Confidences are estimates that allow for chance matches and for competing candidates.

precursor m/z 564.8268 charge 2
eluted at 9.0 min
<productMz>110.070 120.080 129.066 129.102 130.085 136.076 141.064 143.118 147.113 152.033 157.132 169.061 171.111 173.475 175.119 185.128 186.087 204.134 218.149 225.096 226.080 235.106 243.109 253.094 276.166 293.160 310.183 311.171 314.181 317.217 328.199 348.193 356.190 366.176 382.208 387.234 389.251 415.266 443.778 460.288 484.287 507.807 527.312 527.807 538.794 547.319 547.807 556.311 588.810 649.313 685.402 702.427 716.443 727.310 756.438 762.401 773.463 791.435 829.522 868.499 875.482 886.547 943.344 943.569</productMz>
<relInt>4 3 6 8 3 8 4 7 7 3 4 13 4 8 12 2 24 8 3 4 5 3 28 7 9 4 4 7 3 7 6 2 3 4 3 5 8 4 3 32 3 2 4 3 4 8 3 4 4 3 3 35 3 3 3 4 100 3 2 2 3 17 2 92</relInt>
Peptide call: GQGIAK[GG]ALTR 0.99
Mods: a diglycine remnant of ubiquitin on K6 | Formula: C47H85N17O15 | Monoisotopic mass: 1127.6411 Da | Intensity explained: 73% | Backbone bonds with an ion: 8 of 9 | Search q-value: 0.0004
Labelled peaks: int. GI-CO at 143.118; int. IA-CO at 157.132; b2-NH3 at 169.061; int. GI at 171.111; y1 at 175.119; int. IA at 185.128; b2 at 186.087; b3-H2O at 225.096; b3-NH3 at 226.080; b3 at 243.109; y2 at 276.166; int. AK[GG] at 314.181; a4 at 328.199; b4 at 356.190; y6^2 at 387.234; y3 at 389.251; y7^2 at 443.778; y4 at 460.288; int. GIAK[GG] at 484.287; y9-H2O^2 at 527.312; y9-NH3^2 at 527.807; precursor-NH3^2 at 556.311; y5-NH3 at 685.402; y5 at 702.427; y6-NH3 at 756.438; y6 at 773.463; y7 at 886.547; y8 at 943.569

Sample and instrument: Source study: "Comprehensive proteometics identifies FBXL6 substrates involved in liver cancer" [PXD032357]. Taxon: Mus musculus. Experimental condition: material: liver tissue; health: normal tissue. The digestion used trypsin. Acquisition: HCD on Orbitrap Fusion.